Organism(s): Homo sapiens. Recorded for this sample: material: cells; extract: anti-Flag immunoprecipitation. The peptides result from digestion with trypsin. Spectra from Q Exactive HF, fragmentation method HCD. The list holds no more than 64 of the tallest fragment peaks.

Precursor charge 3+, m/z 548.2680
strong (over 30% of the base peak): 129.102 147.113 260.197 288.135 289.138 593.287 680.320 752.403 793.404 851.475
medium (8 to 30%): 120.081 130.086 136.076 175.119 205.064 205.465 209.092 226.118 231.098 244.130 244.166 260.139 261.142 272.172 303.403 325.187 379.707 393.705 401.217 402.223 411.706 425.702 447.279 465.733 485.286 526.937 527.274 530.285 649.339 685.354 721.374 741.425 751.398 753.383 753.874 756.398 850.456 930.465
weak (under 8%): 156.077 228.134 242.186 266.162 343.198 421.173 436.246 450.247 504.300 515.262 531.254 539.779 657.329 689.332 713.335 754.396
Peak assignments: 680.32 is y5, 793.40 is y6, 593.29 is y4, 930.47 is y7, 527.27 is prec-CH4SO+++ isotope, 753.38 is y12++, 526.94 is prec-CH4SO+++, 175.12 is y1, 465.73 is y7++, 120.08 is imm(F), 425.70 is b7++, 721.37 is y12-CH4SO++, 649.34 is b6-CH4SO, 689.33 is y11++, 713.34 is b6, 515.26 is y8++, 266.16 is b2, 657.33 is y11-CH4SO++
Best hit: HKNM[Oxidation]SVHLSPC[Propionamide]FR (likely)
Precursor neutral mass: 1641.782 Da